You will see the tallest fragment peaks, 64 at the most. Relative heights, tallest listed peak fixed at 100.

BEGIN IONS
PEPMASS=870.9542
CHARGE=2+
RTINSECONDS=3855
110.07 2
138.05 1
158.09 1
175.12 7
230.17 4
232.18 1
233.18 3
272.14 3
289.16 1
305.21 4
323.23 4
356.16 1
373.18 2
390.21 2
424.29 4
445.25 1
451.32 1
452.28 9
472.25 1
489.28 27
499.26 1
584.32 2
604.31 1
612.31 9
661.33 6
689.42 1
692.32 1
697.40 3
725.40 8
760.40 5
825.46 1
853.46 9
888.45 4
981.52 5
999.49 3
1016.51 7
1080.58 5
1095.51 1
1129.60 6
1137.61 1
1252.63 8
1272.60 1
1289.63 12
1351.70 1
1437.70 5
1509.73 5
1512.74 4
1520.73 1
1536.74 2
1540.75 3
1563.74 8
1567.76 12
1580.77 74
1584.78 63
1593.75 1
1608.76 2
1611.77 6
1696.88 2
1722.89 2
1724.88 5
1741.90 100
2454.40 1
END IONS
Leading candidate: (+304.21)-FC(+57.02)IQQVGDVTNR
Conf.: secure, 99%
Could also be: nothing close
PTMs: a TMTpro tag on the N-terminus and carbamidomethylation on C2
Cleavages seen: 11 of 11
Peak assignments:
m/z 158.09: y1-NH3
m/z 175.12: y1
m/z 272.14: y2-NH3
m/z 289.16: y2
m/z 305.21: whole tag
m/z 373.18: y3-NH3
m/z 390.21: y3
m/z 424.29: a1
m/z 452.28: b1
m/z 472.25: y4-NH3
m/z 489.28: y4
m/z 584.32: a2
m/z 604.31: y5
m/z 612.31: b2
m/z 661.33: y6
m/z 697.40: a3
m/z 725.40: b3
m/z 760.40: y7
m/z 825.46: a4
m/z 853.46: b4
m/z 888.45: y8
m/z 981.52: b5
m/z 999.49: y9-NH3
m/z 1016.51: y9
m/z 1080.58: b6
m/z 1129.60: y10
m/z 1137.61: b7
m/z 1252.63: b8
m/z 1272.60: y11-NH3
m/z 1289.63: y11
m/z 1351.70: b9

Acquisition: The sample derives from Rattus norvegicus. Sample conditions: material: hippocampus; time: aged (70 weeks old at start); tmt mix: ethanol gavage and water gavage rats; fraction: 7. Digestion: trypsin. Recorded on Q Exactive HF.